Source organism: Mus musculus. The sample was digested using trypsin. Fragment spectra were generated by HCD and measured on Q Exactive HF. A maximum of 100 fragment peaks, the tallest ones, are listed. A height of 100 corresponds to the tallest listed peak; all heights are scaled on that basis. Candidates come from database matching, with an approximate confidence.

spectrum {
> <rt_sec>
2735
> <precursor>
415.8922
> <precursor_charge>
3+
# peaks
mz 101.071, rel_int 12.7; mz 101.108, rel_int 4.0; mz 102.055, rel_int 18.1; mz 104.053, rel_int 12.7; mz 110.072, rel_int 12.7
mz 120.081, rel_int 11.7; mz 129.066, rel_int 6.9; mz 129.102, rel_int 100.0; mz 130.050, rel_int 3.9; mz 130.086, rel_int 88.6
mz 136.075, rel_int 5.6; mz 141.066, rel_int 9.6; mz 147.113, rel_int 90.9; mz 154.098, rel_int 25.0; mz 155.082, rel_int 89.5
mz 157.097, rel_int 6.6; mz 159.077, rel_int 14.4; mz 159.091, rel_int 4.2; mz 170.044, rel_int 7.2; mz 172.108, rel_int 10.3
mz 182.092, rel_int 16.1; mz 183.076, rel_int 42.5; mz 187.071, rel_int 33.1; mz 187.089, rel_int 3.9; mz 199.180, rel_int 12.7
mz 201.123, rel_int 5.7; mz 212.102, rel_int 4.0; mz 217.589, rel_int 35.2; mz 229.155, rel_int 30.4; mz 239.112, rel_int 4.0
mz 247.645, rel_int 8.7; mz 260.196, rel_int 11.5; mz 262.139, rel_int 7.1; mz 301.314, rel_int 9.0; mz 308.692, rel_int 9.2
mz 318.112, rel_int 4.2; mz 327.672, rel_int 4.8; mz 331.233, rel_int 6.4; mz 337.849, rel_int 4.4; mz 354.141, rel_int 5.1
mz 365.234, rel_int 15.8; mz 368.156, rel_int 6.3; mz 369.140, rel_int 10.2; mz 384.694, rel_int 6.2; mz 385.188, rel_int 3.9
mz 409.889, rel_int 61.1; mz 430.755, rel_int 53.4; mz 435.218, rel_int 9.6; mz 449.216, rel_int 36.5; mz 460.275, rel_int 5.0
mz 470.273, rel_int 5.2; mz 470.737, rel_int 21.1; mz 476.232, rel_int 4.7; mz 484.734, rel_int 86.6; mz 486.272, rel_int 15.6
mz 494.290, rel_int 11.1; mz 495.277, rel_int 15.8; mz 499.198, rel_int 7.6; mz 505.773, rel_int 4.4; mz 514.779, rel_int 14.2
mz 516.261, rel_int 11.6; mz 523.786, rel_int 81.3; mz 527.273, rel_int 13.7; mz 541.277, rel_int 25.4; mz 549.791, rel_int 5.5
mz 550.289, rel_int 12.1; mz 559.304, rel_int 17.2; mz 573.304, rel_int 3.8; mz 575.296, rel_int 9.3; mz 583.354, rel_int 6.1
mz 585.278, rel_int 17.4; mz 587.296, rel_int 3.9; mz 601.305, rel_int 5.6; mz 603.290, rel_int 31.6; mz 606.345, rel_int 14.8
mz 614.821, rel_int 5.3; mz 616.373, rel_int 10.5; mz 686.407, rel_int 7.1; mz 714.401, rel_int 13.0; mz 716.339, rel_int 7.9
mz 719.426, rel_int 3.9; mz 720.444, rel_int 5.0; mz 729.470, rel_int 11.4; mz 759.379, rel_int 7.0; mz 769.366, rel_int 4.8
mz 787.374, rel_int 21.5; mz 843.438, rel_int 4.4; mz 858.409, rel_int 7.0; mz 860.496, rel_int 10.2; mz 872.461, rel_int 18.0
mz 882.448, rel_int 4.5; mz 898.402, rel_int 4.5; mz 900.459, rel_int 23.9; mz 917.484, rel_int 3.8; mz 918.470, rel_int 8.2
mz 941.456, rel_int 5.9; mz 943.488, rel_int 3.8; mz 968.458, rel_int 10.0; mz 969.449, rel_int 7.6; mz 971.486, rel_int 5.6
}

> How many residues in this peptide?
11 amino acid residues.

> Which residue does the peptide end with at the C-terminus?
K, lysine.

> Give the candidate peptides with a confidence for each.
QAGEMIREALK
Estimated confidence: high, 99%

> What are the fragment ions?
147.11 (y1) | 260.20 (y2) | 331.23 (y3) | 460.28 (y4) | 616.37 (y5) | 308.69 (y5^2) | 729.47 (y6) | 365.23 (y6^2) | 860.50 (y7) | 430.76 (y7^2) | 495.28 (y8^2) | 523.79 (y9^2) | 559.30 (y10^2) | 550.29 (b10^2) | 129.10 (y1-H2O) | 130.09 (y1-NH3) | 486.27 (y8-H2O^2) | 514.78 (y9-H2O^2) | 182.09 (b2-H2O) | 183.08 (b2-NH3) | 239.11 (b3-H2O) | 368.16 (b4-H2O) | 369.14 (b4-NH3) | 499.20 (b5-H2O) | 769.37 (b7-NH3) | 384.69 (b7-H2O^2) | 385.19 (b7-NH3^2) | 898.40 (b8-NH3) | 449.22 (b8-H2O^2) | 968.46 (b9-H2O) | 969.45 (b9-NH3) | 484.73 (b9-H2O^2) | 541.28 (b10-H2O^2) | 101.07 (a1) | 172.11 (a2) | 409.89 (precursor-H2O^3) | 129.07 (int. AG) | 159.08 (int. GE-CO) | 187.07 (int. GE) | 318.11 (int. GEM) | 470.27 (int. IREA) | 101.11 (Imm-K) | 102.06 (Imm-E) | 104.05 (Imm-M)

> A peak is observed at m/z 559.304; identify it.
The peak at m/z 559.304 comes from y10^2, that is, the last 10 residues (AGEMIREALK), charge 2+.

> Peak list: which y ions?
y1, y2, y3, y4, y5, y6, y7, y8, y9 and y10.